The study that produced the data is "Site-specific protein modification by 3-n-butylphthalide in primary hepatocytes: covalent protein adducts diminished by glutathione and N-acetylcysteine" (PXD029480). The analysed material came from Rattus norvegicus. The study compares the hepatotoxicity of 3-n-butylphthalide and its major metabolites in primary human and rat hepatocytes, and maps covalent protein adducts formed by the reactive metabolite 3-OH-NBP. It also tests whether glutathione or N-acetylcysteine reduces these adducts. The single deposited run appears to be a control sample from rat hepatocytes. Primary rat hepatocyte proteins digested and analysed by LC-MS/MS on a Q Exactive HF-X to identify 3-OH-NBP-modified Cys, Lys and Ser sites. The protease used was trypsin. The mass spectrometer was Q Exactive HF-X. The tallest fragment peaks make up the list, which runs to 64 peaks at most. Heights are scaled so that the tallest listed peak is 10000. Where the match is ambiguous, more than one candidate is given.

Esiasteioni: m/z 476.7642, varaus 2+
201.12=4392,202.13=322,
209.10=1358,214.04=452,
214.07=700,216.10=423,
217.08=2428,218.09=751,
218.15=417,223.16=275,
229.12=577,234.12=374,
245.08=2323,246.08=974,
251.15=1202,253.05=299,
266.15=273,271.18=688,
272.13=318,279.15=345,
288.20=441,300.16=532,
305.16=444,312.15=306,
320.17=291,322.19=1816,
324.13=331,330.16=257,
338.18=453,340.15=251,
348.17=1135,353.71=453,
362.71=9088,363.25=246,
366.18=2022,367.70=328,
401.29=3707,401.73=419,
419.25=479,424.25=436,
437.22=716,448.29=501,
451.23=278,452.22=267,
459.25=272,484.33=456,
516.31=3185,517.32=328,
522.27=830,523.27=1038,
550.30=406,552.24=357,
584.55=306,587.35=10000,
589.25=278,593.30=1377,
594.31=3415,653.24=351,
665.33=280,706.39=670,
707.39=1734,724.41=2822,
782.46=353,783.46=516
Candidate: DLHADLLR
Chance of being right: 99%
Modified residues: none
Molecular formula: C41H69N13O13
Theoretical neutral mass: 951.5138 Da
Error: +0.1 ppm
Matched intensity: 64%
From protein: Succinate-semialdehyde dehydrogenase, mitochondrial (Aldh5a1, P51650)
Protein positions: 41-48
Organism: Rattus norvegicus
Precursor neutral mass: 951.514 Da
Peak labels:
201.12=4392 (a2),202.13=322 (unknown),
209.10=1358 (unknown),214.04=452 (unknown),
214.07=700 (unknown),216.10=423 (unknown),
217.08=2428 (unknown),218.09=751 (unknown),
218.15=417 (unknown),223.16=275 (unknown),
229.12=577 (b2),234.12=374 (unknown),
245.08=2323 (unknown),246.08=974 (unknown),
251.15=1202 (LH internal),253.05=299 (unknown),
266.15=273 (unknown),271.18=688 (y2-NH3),
272.13=318 (unknown),279.15=345 (unknown),
288.20=441 (y2),300.16=532 (unknown),
305.16=444 (unknown),312.15=306 (unknown),
320.17=291 (unknown),322.19=1816 (LHA internal),
324.13=331 (HAD internal),330.16=257 (unknown),
338.18=453 (a3),340.15=251 (unknown),
348.17=1135 (b3-H2O),353.71=453 (y6-H2O²⁺),
362.71=9088 (y6²⁺),363.25=246 (unknown),
366.18=2022 (b3),367.70=328 (unknown),
401.29=3707 (y3),401.73=419 (unknown),
419.25=479 (y7²⁺),424.25=436 (unknown),
437.22=716 (b4),448.29=501 (unknown),
451.23=278 (unknown),452.22=267 (unknown),
459.25=272 (unknown),484.33=456 (unknown),
516.31=3185 (y4),517.32=328 (unknown),
522.27=830 (unknown),523.27=1038 (unknown),
550.30=406 (unknown),552.24=357 (b5),
584.55=306 (unknown),587.35=10000 (y5),
589.25=278 (unknown),593.30=1377 (unknown),
594.31=3415 (unknown),653.24=351 (unknown),
665.33=280 (b6),706.39=670 (y6-H2O),
707.39=1734 (y6-NH3),724.41=2822 (y6),
782.46=353 (unknown),783.46=516 (unknown)